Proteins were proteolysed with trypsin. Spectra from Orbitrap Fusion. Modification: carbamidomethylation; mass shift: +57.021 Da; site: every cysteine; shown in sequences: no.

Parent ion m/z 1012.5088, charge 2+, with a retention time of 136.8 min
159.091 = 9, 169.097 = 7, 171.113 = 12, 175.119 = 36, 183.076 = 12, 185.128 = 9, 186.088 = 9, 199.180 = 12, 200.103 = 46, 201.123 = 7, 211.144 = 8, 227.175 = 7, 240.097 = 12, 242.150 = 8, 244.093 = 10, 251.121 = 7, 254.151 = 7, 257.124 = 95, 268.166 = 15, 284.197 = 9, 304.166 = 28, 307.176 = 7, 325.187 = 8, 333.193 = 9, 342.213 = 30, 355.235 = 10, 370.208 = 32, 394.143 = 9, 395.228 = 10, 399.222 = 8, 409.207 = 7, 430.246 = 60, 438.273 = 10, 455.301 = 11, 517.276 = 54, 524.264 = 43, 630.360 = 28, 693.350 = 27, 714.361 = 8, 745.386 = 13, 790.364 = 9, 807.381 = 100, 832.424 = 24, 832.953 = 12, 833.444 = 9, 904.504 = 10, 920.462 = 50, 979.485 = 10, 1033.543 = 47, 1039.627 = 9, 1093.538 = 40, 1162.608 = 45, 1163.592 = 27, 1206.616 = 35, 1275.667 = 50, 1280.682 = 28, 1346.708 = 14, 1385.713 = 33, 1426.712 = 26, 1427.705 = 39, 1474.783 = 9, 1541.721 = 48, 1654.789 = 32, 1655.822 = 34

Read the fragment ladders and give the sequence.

For the precursor at m/z 1012.5088 in charge state 2+, the neutral mass is 2023.003 Da.

The y series goes from the C-terminus, and its starting value is water plus a proton (19.018):
y2 333.193: +314.175 = maybe K + W; order not shown
y3 430.246: +97.053 = P
y4 517.276: +87.030 = S
y5 630.360: +113.084 = L/I
y6 745.386: +115.026 = D
y7 832.424: +87.038 = S
y8 979.485: +147.061 = F
y9 1093.538: +114.053 = N
y10 1206.616: +113.078 = L/I
y12 1426.712: +220.096 = maybe G + Y; order not shown
y13 1541.721: +115.009 = D
y14 1654.789: +113.068 = L/I
Subtract the last y ion from the whole peptide (MH+): 369.22 = a gap, not read here

The b series goes from the N-terminus, and its starting value is a proton (1.007):
b2 200.103: +199.096 = maybe A + Q; order not shown
b3 257.124: +57.021 = G
b4 370.208: +113.084 = L/I

What the steps support is <199.096>GLLD<220.096>LNFSDLSP<314.175>; they leave the rest open. L is written for L/I.

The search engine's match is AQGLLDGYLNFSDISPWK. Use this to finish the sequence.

Gap 199.096 -> AQ (199.096)
Gap 220.096 -> GY (220.085)
Gap 314.175 -> WK (314.174)
Whole peptide: calculated 2023.005 Da, measured 2023.003.

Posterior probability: 0.99
Assigned peaks: 333.193 (y2), 430.246 (y3), 517.276 (y4), 630.360 (y5), 745.386 (y6), 832.424 (y7), 979.485 (y8), 1093.538 (y9), 1206.616 (y10), 1426.712 (y12), 1541.721 (y13), 1654.789 (y14), 200.103 (b2), 257.124 (b3), 370.208 (b4), 183.076 (b2-NH3), 240.097 (b3-NH3), 342.213 (a4), 284.197 (internal GLL), 399.222 (internal GLLD), 159.091 (imm(W)), 1427.705 (y12+i)